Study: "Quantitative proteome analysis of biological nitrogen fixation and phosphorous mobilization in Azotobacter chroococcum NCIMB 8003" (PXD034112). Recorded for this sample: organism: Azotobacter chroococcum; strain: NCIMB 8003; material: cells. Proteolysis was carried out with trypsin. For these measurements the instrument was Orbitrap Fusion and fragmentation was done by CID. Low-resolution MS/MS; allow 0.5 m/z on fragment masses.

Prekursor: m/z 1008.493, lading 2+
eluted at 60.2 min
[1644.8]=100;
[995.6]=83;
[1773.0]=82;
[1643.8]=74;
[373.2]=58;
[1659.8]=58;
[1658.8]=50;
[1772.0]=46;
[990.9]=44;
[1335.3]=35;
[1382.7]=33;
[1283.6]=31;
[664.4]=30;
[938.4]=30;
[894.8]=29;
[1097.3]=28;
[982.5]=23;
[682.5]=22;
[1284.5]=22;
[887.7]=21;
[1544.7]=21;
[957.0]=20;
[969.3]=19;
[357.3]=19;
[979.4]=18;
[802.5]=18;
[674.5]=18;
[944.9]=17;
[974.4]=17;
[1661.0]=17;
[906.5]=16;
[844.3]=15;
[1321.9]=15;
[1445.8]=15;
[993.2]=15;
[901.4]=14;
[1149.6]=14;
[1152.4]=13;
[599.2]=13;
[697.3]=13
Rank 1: SMTDQAVWDHYPIVPEK
Confidence: good, 90%
Elemental formula: C91H134N22O28S | Monoisotopic mass: 2014.9459 Da | Share of listed intensity explained: 27% | Precursor neutral mass: 2014.971 Da
Peaks accounted for:
- 373.2: y3
- 664.4: y6-H2O
- 682.5: y6
- 901.4: b8-H2O
- 982.5: y8
- 1283.6: y10
- 1284.5: y10 13C
- 1382.7: y11
- 1544.7: b13
- 1643.8: b14